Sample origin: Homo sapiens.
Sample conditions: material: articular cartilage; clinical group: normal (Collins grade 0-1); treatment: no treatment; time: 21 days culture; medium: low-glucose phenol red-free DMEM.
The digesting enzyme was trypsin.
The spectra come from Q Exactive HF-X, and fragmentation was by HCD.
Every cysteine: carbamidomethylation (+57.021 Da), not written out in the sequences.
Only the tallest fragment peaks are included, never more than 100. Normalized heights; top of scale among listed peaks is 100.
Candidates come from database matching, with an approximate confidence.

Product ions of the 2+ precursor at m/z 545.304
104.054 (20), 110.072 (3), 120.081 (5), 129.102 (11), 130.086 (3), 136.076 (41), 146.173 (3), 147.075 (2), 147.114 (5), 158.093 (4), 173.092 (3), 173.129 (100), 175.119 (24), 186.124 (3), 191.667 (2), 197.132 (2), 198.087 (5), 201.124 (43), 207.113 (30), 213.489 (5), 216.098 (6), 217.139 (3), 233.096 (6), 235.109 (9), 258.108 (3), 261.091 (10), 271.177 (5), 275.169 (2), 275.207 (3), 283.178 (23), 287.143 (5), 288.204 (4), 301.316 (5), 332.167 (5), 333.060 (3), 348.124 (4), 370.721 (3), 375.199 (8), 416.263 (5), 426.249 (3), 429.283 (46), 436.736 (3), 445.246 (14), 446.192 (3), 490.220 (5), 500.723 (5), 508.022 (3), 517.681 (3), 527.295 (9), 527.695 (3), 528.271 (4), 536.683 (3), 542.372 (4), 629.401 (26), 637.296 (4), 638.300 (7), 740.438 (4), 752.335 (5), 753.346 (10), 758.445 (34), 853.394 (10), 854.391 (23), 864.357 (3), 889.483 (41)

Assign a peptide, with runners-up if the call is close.
SLMESLPGKK (99%)

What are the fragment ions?
- 147.114: y1
- 275.207: y2
- 429.283: y4
- 542.372: y5
- 629.401: y6
- 758.445: y7
- 889.483: y8
- 445.246: y8^2
- 201.124: b2
- 332.167: b3
- 129.102: y1-H2O
- 130.086: y1-NH3
- 740.438: y7-H2O
- 370.721: y7-H2O^2
- 436.736: y8-NH3^2
- 173.129: a2
- 186.124: internal GK
- 233.096: internal ME-CO
- 261.091: internal ME
- 283.178: internal PGK
- 348.124: internal MES
- 104.054: immonium M